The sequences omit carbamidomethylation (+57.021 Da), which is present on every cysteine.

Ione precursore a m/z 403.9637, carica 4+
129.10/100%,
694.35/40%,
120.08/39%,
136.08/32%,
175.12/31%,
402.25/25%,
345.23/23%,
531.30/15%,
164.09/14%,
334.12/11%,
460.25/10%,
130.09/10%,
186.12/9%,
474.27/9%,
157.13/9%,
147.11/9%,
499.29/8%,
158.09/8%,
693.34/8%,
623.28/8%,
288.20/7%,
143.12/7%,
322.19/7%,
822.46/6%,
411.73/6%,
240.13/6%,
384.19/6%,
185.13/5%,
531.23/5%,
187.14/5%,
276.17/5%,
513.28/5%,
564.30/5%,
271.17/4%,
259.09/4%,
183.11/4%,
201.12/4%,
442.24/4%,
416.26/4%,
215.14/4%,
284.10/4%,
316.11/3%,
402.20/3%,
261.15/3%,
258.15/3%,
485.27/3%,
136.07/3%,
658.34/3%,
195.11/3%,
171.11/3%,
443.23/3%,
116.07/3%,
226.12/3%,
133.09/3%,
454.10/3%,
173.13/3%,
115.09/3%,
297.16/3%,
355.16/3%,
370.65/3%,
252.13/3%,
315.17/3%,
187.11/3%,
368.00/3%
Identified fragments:
175.12,y1
288.20,y2
345.23,y3
402.25,y4
694.35,y6
822.46,y7
411.73,y7(2+)
485.27,y8(2+)
402.20,b4
460.25,b8(2+)
158.09,y1-NH3
271.17,y2-NH3
513.28,y5-H2O
384.19,b4-H2O
143.12,int. GL-CO
171.11,int. GL
186.12,int. GK
240.13,int. KE-H2O
258.15,int. KE
259.09,int. EE
276.17,int. FK
297.16,int. GKE-H2O
315.17,int. GKE
120.08,immonium F
136.08,immonium Y
Assignment: SGKEELFKYEGGLR [near certain, 99%]
Formula: C72H113N19O23
Monoisotopic mass: 1611.8257 Da
Precursor error: +0.0 ppm
Matched intensity: 50%
Bond coverage: 8 of 13
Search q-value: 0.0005
Measured neutral mass: 1611.826 Da

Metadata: Peptides were produced with trypsin as the protease. Precursors were fragmented using HCD; instrument: Q Exactive.